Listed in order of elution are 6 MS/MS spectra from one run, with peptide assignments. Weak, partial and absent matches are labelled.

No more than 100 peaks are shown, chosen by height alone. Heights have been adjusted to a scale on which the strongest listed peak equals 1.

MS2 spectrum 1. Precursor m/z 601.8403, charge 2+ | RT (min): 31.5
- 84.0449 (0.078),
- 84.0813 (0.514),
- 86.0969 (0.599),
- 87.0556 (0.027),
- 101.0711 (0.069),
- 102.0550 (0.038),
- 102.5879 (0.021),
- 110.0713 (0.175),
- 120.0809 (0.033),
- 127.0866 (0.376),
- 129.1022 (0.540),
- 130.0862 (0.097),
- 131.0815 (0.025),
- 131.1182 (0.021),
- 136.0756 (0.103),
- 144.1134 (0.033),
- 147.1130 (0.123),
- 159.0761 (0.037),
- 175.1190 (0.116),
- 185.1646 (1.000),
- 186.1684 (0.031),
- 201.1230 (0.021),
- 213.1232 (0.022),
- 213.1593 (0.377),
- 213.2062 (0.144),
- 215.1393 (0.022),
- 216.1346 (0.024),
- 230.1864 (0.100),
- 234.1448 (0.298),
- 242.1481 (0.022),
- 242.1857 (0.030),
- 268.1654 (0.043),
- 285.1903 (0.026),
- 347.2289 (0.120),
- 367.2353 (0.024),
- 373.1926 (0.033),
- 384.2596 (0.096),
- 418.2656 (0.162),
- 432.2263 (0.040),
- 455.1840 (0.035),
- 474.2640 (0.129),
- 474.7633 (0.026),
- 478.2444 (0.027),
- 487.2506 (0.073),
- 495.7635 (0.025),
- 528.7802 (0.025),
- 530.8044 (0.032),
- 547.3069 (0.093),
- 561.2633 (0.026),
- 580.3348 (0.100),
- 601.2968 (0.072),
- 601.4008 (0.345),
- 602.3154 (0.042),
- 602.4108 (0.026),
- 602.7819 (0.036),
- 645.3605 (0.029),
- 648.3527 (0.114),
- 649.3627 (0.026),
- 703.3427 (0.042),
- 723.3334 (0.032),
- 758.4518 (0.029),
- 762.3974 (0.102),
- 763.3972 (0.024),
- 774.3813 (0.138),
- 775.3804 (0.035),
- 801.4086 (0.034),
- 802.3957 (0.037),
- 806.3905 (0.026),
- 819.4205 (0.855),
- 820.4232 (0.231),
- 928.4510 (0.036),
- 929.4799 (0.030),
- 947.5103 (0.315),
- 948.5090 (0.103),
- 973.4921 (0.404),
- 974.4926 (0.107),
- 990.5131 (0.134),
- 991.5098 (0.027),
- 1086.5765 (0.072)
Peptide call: VLK(carb)GNTEALSK
Confidence in the match: 90%
Calculated monoisotopic mass: 1201.6667 Da; Protein match: Actin-related protein 2 (DPMN_071390, A0A9D3Z2V3); Location: 329-339; Neutral mass: 1201.666 Da
Fragment matches:
185.16,a2
819.42,y8
86.10,imm(L/I)
129.10,y1-H2O
84.08,imm(K-NH3)
973.49,y9-NH3
213.16,b2
234.14,y2
820.42,y8 iso1
418.27,y4
990.51,y9
147.11,y1
347.23,y3
648.35,y6
974.49,y9-NH3 iso1
762.40,y7
130.09,y1-NH3
384.26,b3
547.31,y5
84.04,imm(E-H2O)
487.25,y9-NH3^2
1086.58,y10-NH3
102.06,imm(E)
802.40,y8-NH3
801.41,y8-H2O
373.19,y7-NH3^2
186.17,a2 iso1
87.06,imm(N)
991.51,y9 iso1
285.19,internal-LK(carb)
495.76,y9^2
763.40,y7 iso1
216.13,y2-H2O
367.24,b3-NH3
201.12,internal-LS

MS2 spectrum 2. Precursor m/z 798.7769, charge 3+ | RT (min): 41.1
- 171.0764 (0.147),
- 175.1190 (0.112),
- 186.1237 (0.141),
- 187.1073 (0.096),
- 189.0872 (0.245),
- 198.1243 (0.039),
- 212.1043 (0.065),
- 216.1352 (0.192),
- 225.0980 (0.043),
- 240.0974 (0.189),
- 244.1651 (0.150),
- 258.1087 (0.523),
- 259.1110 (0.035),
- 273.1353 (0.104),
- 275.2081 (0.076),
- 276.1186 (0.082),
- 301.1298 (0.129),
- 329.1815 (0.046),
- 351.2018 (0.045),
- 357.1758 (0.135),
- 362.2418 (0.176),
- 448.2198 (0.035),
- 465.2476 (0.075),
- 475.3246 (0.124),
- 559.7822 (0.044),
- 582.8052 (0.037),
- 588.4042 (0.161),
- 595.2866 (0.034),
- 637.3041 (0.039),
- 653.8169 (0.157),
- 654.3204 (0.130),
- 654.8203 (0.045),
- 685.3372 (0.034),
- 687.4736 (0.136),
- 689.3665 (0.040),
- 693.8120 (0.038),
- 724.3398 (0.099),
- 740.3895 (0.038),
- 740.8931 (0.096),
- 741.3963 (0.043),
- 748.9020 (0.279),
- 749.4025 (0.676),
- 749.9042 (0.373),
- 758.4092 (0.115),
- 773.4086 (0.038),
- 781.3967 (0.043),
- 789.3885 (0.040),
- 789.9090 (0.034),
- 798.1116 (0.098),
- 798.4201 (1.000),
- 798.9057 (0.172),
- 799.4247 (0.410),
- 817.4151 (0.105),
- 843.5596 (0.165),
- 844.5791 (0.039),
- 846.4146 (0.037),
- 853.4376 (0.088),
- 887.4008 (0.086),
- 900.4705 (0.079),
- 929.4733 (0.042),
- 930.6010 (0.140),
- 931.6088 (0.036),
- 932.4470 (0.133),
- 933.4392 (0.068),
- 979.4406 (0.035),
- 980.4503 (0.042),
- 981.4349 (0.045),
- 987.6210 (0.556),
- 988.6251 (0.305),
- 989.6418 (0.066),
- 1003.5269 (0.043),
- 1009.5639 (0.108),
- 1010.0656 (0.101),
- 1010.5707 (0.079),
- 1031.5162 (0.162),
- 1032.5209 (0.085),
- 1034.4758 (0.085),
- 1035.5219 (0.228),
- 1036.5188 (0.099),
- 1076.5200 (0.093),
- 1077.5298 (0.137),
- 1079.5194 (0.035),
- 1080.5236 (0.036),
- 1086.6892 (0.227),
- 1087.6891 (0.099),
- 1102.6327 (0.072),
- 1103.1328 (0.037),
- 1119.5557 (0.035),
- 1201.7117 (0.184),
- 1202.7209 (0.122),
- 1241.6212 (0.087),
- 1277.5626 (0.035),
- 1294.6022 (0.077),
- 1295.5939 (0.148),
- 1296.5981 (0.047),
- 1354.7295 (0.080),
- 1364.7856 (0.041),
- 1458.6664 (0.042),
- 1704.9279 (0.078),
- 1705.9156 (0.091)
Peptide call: STSVGKKPDQYDVGSGVVLLSKK picked at isotope +2
Confidence in the match: 99%
Calculated monoisotopic mass: 2391.3009 Da; Protein match: Uncharacterized protein (DPMN_074247, A0A9D3YEM0); Location: 227-249; Neutral mass: 2393.309 Da (M+2 peak)
Fragment matches:
987.62,y10
258.11,b3-H2O
988.63,y10 iso1
189.09,b2
1086.69,y11
1201.71,y12
362.24,y3
843.56,y8
588.40,y5
653.82,b12^2
171.08,b2-H2O
930.60,y9
687.47,y6
357.18,b4-H2O
654.32,b12^2 iso1
475.32,y4
1202.72,y12 iso1
1009.56,y19^2
1010.07,y19^2 iso1
1087.69,y11 iso1
798.11,p^3
853.44,b17^2
276.12,b3
1010.57,y19^2 iso2
900.47,b9
1704.93,y16
275.21,y2
1102.63,y21^2
654.82,b12^2 iso2
1364.79,y13
1103.13,y21^2 iso1
931.61,y9 iso1
259.11,b3-H2O iso1

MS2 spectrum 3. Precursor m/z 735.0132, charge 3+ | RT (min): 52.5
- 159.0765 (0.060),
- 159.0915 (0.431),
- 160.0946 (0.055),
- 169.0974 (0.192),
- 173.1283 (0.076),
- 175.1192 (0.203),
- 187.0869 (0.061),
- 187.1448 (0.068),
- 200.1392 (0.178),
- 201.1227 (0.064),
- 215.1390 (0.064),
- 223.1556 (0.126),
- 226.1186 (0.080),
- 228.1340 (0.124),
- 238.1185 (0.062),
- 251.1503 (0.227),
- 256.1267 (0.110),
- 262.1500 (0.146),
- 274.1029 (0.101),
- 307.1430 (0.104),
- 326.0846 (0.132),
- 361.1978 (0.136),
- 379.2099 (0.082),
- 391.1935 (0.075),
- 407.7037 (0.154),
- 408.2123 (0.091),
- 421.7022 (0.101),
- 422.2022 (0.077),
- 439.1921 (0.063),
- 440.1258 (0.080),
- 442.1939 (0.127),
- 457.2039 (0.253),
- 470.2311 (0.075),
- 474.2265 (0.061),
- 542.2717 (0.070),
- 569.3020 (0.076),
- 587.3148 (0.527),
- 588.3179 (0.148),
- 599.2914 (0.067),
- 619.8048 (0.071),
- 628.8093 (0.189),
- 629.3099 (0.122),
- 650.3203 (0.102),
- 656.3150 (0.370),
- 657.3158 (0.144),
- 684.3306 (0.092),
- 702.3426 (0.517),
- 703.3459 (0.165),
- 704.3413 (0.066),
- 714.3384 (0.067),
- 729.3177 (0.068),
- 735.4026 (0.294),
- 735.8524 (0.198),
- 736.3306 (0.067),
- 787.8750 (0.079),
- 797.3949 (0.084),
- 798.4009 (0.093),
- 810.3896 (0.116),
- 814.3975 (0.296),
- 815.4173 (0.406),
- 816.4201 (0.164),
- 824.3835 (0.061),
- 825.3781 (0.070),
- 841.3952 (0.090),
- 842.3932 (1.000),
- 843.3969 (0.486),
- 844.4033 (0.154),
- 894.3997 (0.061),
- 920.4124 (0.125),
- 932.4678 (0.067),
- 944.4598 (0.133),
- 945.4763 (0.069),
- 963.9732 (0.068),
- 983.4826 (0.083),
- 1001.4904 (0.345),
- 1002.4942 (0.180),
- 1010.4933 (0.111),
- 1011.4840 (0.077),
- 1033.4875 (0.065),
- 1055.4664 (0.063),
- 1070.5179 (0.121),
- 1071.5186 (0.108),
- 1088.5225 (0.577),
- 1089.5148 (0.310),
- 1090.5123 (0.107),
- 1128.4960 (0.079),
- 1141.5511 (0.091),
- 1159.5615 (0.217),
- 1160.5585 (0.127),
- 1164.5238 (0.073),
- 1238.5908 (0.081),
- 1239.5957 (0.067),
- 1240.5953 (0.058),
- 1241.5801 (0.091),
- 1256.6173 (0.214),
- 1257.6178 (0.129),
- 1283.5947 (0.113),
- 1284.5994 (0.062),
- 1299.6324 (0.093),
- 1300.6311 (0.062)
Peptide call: HLQYGGWPASGEIDIM(cam)ESR
Confidence in the match: 60%
Other candidates: HLQYGGWPASGEID(cam)IMESR (10%); anything else (30%)
Too few site-determining ions to place the modification firmly.
Neutral mass: 2202.018 Da
Fragment matches (best match):
842.39,b7
843.40,b7 iso1
159.09,imm(W)
656.32,b6
814.40,a7
251.15,b2
175.12,y1
844.40,b7 iso2
262.15,y2
657.32,b6 iso1
361.20,b3-H2O
442.19,internal-PASGE
223.16,a2
1283.59,b12
1010.49,b9
274.10,internal-SGE
421.70,b7^2
379.21,b3
422.20,b7^2 iso1
470.23,b8^2
391.19,y3
825.38,b7-NH3
542.27,b4
599.29,b5
1033.49,y18^2
1284.60,b12 iso1
824.38,b7-H2O
160.09,imm(W) iso1

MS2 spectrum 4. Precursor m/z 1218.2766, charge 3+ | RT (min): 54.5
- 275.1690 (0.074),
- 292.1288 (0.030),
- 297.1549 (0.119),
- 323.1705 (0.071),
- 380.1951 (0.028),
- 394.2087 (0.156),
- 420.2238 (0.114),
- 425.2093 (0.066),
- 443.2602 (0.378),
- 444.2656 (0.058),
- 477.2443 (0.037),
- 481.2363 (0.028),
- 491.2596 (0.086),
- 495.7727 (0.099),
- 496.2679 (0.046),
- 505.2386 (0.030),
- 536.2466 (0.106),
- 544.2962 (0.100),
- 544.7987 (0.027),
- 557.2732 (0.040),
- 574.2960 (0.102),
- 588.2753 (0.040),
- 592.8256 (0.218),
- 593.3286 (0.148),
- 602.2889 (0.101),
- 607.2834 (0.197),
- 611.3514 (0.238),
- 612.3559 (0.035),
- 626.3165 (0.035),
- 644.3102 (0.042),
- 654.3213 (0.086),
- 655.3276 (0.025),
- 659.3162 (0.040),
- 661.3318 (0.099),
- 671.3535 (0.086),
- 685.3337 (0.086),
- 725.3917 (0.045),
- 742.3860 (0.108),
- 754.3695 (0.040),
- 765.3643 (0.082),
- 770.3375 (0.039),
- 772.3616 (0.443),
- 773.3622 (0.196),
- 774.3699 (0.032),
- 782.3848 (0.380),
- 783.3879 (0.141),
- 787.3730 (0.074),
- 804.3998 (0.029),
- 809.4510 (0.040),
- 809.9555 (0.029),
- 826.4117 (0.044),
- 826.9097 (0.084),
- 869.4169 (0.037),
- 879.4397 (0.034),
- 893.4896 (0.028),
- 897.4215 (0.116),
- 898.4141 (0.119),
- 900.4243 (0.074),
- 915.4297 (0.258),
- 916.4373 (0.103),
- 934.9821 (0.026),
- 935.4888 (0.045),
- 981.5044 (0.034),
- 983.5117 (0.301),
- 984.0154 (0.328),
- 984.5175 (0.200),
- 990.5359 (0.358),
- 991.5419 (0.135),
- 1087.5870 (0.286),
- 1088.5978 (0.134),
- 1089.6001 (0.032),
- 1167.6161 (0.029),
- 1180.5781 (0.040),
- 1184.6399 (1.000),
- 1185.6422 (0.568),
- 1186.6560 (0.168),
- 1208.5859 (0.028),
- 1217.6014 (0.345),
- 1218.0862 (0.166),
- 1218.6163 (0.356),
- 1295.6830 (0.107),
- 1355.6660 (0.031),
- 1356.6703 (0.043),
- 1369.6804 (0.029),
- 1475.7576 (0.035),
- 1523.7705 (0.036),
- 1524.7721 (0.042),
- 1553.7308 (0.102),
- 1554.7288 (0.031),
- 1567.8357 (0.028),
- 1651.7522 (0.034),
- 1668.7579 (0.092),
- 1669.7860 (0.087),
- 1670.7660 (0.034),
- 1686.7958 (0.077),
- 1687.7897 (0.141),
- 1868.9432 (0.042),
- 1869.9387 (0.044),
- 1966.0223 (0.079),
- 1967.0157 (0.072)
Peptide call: QPAQQAYQPPAQSYQPPPQAYQPPPPANPAPAAGK picked at isotope +1
Confidence in the match: 85%
Other candidates: anything else (15%)
Calculated monoisotopic mass: 3650.7906 Da; Neutral mass: 3651.808 Da (M+1 peak)
Fragment matches:
1184.64,y13
1185.64,y13 iso1
443.26,y5
990.54,y11
984.02,y20^2 iso1
983.51,y20^2
1087.59,y12
915.43,b8
611.35,y7
592.83,y13^2
984.52,y20^2 iso2
607.28,b6-NH3
1186.66,y13 iso2
394.21,internal-QPPA
593.33,y13^2 iso1
1687.79,b15 iso1
991.54,y11 iso1
1088.60,y12 iso1
297.15,b3
898.41,b8-NH3
897.42,b8-H2O
420.22,internal-QPPP
1295.68,y14-NH3
536.25,b5-NH3
916.44,b8 iso1
574.30,internal-PPPPAN
544.30,y12^2
495.77,y11^2
1668.76,b15-H2O
685.33,internal-PPQAYQ
491.26,internal-PPPQA
654.32,internal-PPPQAY
1966.02,y20
1686.80,b15
275.17,y3
787.37,b7
1967.02,y20 iso1
323.17,internal-QPP
425.21,b4
444.27,y5 iso1
725.39,y8
935.49,y19^2 iso1
1869.94,y19 iso1
1868.94,y19
659.32,internal-PAQQAY
1180.58,b11
557.27,internal-PPQAY
588.28,internal-PQAYQ
770.34,b7-NH3
477.24,internal-PPPAN
612.36,y7 iso1
1475.76,y15
1089.60,y12 iso2
292.13,internal-YQ
1167.62,y13-NH3
893.49,y10
380.20,internal-PPAN
481.24,internal-PPAQS
544.80,y12^2 iso1
934.98,y19^2
655.33,internal-PPPQAY iso1

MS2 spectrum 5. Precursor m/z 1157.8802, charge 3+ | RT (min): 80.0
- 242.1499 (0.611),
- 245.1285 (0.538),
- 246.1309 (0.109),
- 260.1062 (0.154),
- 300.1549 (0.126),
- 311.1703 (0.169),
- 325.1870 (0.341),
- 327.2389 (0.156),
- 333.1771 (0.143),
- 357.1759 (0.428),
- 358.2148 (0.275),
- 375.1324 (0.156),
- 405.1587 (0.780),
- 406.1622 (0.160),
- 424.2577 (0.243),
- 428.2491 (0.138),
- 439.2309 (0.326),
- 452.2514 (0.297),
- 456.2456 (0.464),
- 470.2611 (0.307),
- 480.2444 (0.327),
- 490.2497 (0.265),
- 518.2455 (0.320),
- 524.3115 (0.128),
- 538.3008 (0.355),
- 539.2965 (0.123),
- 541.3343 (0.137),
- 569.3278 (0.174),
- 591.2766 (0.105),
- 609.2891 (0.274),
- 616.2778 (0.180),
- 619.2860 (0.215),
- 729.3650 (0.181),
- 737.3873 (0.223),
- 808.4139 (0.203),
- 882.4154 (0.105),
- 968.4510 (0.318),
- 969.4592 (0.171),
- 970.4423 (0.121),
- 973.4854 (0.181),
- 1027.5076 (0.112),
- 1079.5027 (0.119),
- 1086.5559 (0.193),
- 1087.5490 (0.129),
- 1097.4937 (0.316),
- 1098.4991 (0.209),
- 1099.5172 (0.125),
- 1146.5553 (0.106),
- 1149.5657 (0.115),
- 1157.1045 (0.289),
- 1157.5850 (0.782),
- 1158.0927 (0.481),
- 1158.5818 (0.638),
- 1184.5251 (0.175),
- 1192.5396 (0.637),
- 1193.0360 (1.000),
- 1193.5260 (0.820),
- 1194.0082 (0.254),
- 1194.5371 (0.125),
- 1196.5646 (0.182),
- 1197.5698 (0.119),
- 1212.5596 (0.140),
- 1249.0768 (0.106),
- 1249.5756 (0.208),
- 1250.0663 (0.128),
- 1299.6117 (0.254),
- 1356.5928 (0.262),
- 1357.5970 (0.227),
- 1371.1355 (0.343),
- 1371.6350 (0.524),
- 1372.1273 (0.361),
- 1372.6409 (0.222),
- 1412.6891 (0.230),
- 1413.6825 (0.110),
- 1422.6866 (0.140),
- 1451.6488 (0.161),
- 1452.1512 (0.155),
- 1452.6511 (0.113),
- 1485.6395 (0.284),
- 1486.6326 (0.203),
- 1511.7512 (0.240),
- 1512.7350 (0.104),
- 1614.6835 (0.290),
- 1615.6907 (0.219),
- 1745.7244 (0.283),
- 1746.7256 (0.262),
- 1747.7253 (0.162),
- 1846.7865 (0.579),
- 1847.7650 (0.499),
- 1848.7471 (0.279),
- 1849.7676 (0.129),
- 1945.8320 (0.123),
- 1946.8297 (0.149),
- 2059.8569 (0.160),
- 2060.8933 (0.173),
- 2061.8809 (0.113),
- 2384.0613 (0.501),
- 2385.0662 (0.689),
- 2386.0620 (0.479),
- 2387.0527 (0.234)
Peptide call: IGALDVC(cam)PFIPVQNVTMEEC(cam)VEC(cam)AKEFGEK picked at isotope +2
Confidence in the match: 98%
Calculated monoisotopic mass: 3468.6074 Da; Protein match: Formimidoyltransferase-cyclodeaminase (DPMN_065497, A0A9D3YTN5); Location: 85-114; Neutral mass: 3470.619 Da (M+2 peak)
Fragment matches:
1193.04,y20^2 iso1
405.16,internal-C(cam)PF
2385.07,y20 iso1
1192.54,y20^2
242.15,b3
1846.79,y15
245.13,internal-PF
1371.64,y23^2 iso1
2384.06,y20
2386.06,y20 iso2
357.18,internal-GALD
1372.13,y23^2 iso2
538.30,internal-PVQNV
1371.14,y23^2
325.19,internal-PVQ
480.24,y4
439.23,internal-PVQN
518.25,internal-C(cam)PFI
968.45,y8
1097.49,y9
470.26,b5
452.25,b5-H2O
1614.68,y13
1485.64,y12
1745.72,y14
358.21,internal-PFI
609.29,y5
1356.59,y11
1746.73,y14 iso1
2387.05,y20 iso3
1357.60,y11 iso1
737.39,y6
1372.64,y23^2 iso3
1615.69,y13 iso1
1098.50,y9 iso1
1249.58,y21^2 iso1
1486.63,y12 iso1
808.41,y7
1086.56,b10
1196.56,y10
729.37,b7
973.49,b9
569.33,b6
969.46,y8 iso1
1747.73,y14 iso2
406.16,internal-C(cam)PF iso1
2059.86,y17
375.13,internal-DVC(cam)
260.11,internal-VC(cam)
1946.83,y16 iso1
333.18,y3
541.33,a6
1250.07,y21^2 iso2
300.15,internal-ALD
1945.83,y16
1197.57,y10 iso1
246.13,internal-PF iso1
1249.08,y21^2
591.28,y5-H2O

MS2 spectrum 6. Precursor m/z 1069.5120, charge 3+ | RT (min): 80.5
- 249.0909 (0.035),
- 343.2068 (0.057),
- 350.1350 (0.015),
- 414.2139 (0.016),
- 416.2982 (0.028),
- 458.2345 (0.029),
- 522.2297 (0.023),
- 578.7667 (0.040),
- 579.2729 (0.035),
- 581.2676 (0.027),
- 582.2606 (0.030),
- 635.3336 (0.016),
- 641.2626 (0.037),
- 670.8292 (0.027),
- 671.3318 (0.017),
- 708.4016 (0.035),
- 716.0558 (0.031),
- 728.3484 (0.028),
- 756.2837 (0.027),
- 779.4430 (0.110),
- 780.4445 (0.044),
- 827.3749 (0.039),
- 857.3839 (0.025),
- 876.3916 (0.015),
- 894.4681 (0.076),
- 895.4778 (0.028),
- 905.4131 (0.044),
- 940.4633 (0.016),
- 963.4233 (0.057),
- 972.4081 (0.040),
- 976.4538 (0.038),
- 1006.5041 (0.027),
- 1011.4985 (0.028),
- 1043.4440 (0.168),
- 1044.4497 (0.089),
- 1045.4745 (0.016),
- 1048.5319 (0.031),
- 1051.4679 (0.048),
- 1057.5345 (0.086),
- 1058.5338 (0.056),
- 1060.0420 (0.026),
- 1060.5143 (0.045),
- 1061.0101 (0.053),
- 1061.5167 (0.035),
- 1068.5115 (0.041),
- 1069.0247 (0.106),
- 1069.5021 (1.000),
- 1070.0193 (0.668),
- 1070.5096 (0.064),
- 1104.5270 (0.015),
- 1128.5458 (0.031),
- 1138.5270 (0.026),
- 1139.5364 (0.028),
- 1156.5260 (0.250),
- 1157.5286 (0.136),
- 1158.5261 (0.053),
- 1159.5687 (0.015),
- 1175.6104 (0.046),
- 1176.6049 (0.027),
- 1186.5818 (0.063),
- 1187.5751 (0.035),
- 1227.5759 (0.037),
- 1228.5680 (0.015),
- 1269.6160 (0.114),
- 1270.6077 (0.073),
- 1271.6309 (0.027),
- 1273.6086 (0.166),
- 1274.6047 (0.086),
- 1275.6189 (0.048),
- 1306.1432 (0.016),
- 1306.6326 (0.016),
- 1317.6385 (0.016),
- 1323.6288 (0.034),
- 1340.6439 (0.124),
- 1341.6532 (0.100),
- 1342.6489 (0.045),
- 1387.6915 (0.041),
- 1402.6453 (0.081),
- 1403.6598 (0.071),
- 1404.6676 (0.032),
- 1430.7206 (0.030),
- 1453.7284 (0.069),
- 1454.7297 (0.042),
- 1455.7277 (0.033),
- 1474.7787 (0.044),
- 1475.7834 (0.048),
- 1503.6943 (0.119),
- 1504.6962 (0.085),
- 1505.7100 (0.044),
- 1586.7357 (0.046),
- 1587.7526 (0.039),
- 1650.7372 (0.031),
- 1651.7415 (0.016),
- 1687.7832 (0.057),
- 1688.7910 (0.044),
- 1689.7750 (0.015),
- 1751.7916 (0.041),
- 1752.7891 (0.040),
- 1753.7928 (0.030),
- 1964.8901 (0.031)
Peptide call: SELGGHFEDAIIALTM(ox)TESEYDAYELKR picked at isotope +2
Confidence in the match: 99%
Calculated monoisotopic mass: 3203.4969 Da; Protein match: Annexin (DPMN_025094, A0A9D4LQG7); Location: 314-341; Neutral mass: 3205.514 Da (M+2 peak)
Fragment matches:
1156.53,b11
1043.44,b10
1273.61,y10
1157.53,b11 iso1
1340.64,b13
1503.69,y12
1269.62,b12
779.44,y6
1341.65,b13 iso1
1044.45,b10 iso1
1057.53,y8
1274.60,y10 iso1
1504.70,y12 iso1
1402.65,y11
894.47,y7
1403.66,y11 iso1
1453.73,b14
1186.58,y9
1687.78,y14-CH4SO
1058.53,y8 iso1
1158.53,b11 iso2
1275.62,y10 iso2
1586.74,y13-CH4SO
1342.65,b13 iso2
780.44,y6 iso1
1688.79,y14-CH4SO iso1
1505.71,y12 iso2
1454.73,b14 iso1
1751.79,y14
578.77,b11^2
972.41,b9
1752.79,y14 iso1
1587.75,y13-CH4SO iso1
579.27,b11^2 iso1
708.40,y5
1187.58,y9 iso1
249.09,internal-TM(ox)
1455.73,b14 iso2
1404.67,y11 iso2
1650.74,y13
1753.79,y14 iso2
416.30,y3
895.48,y7 iso1
1139.54,b11-H2O iso1
670.83,b13^2
581.27,b6
1138.53,b11-H2O
857.38,b8
522.23,b10^2
671.33,b13^2 iso1
1651.74,y13 iso1
876.39,y14^2
350.14,internal-YDA

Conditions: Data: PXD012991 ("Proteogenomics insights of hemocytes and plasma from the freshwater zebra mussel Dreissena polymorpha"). Sample species: Dreissena polymorpha. Proteogenomic study of zebra mussel hemolymph combining RNA-seq-derived protein databases with shotgun proteomics to discover immune proteins in hemocytes and plasma. Four hemolymph-derived protein samples were analysed. Enzymatic digestion was performed using trypsin. What were the spectra measured on? Q Exactive.